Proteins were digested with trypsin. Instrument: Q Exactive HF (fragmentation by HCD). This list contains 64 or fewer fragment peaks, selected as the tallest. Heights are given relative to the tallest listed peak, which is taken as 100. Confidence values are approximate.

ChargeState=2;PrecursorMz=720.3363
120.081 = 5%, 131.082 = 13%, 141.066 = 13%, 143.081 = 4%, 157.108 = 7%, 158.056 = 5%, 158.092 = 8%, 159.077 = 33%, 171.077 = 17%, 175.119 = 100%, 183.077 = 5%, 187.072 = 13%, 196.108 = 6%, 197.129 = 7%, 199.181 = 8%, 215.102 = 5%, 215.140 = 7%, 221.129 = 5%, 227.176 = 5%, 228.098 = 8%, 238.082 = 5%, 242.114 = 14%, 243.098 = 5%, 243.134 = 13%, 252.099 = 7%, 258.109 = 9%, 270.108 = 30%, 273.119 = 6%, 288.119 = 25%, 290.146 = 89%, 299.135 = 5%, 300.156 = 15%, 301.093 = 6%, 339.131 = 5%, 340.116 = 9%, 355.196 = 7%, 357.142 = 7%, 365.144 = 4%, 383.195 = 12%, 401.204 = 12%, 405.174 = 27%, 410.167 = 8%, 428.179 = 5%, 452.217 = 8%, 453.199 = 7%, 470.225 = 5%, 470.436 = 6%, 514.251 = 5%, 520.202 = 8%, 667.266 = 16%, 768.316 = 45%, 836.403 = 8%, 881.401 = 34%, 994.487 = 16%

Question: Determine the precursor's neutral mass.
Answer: Result 1438.658 Da; calc: (m/z − 1.00728) × 2.

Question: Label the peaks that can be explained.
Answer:
175.119 y1
290.146 y2
405.174 y3
520.202 y4
667.266 y5
768.316 y6
881.401 y7
994.487 y8
159.077 b2
157.108 y1-H2O
158.092 y1-NH3
273.119 y2-NH3
141.066 b2-H2O
242.114 b3-H2O
299.135 b4-H2O
428.179 b5-H2O
131.082 a2
187.072 internal-GE
197.129 internal-IT-H2O
199.181 internal-LI-CO
215.140 internal-IT
227.176 internal-LI
243.134 internal-EL
270.108 internal-TGE-H2O
288.119 internal-TGE
300.156 internal-GEL
401.204 internal-TGEL
120.081 immonium F

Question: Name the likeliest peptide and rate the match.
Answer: ASTGELITFDDDR 99%

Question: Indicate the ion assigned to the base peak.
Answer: That's y1 at m/z 175.119, in other words the last residue (R), charge 1+.

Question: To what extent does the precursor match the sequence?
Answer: The calculated m/z comes out at 720.3361, for an error of +0.3 ppm.

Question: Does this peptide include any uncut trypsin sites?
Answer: No.